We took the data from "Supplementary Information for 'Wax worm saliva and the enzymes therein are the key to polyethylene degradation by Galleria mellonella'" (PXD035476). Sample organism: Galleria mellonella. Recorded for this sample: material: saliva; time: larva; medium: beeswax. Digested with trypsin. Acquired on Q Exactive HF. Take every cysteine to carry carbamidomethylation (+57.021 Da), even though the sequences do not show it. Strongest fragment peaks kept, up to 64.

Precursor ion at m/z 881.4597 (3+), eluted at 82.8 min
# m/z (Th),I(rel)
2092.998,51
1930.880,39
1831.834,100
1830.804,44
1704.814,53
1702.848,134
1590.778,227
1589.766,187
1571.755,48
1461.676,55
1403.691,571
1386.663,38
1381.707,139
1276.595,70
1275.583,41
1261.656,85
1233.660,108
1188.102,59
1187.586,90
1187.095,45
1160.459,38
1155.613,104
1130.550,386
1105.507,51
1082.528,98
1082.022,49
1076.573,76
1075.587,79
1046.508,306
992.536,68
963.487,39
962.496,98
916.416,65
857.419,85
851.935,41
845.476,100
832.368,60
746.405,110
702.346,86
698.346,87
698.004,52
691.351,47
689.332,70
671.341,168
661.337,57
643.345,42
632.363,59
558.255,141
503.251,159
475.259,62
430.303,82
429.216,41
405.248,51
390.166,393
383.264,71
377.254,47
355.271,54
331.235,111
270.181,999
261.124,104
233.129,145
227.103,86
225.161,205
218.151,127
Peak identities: 218.151 y2, 233.129 internal-PY-CO, 261.124 internal-PY, 270.181 b3, 331.235 y3, 355.271 a4, 383.264 b4, 390.166 internal-PYE, 429.216 internal-EIW, 430.303 y4, 503.251 internal-PYEI, 558.255 internal-PAPYE, 632.363 y6, 671.341 internal-PAPYEI, 689.332 internal-PYEIW, 702.346 y12++, 746.405 y7, 845.476 y8, 851.935 y14++, 992.536 y9, 1046.508 y17++, 1082.022 y18++, 1082.528 y18++ M+1, 1130.550 y19++, 1155.613 y10, 1187.095 y20++, 1386.663 y12-NH3, 1403.691 y12, 1571.755 y13-H2O, 1589.766 y13, 1590.778 y13 M+1, 1702.848 y14
Possible sequences:
1) GIVLPAPYEIWPEYFVNSDVLAK + a sodium ion in place of a proton (+21.982 Da) (site open): very likely
From protein: Arylphorin-like (LOC113516215, A0ABM3N0F0)
Species: Galleria mellonella